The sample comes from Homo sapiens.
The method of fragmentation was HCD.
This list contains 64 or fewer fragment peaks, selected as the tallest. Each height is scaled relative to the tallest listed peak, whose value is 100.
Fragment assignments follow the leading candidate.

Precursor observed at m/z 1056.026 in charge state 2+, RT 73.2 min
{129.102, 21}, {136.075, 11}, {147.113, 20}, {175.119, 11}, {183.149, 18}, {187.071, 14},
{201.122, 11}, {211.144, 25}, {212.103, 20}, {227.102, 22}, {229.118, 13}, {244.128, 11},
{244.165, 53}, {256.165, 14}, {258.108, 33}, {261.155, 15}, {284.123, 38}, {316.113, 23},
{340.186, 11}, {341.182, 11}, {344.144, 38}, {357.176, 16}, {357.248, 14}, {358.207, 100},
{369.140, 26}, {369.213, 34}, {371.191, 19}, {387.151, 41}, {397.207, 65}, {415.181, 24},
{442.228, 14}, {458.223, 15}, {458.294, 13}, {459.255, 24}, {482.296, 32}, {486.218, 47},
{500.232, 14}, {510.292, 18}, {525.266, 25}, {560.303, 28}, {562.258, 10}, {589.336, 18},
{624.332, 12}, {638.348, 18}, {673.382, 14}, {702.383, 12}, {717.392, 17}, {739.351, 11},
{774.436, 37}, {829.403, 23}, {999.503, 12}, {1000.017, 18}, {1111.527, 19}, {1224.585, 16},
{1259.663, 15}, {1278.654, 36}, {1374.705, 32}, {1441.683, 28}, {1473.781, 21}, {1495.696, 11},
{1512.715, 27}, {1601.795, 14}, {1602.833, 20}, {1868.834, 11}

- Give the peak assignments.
  147.113 y1; 244.165 y2; 357.248 y3; 458.294 y4; 589.336 y5; 717.392 y6; 1278.654 y11; 229.118 b2; 344.144 b3; 415.181 b4; 486.218 b5; 129.102 y1-H2O; 201.122 a2; 458.223 a5; 256.165 internal AAI; 258.108 internal DAA; 316.113 internal EDA; 371.191 internal DAAI; 387.151 internal EDAA; 136.075 imm Y

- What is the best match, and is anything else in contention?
  VEDAAIAYGYNNIQMTLPK
ID confidence: 99%
Other candidates: -

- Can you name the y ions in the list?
  y1, y2, y3, y4, y5, y6 and y11.

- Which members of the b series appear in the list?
  b2, b3, b4 and b5.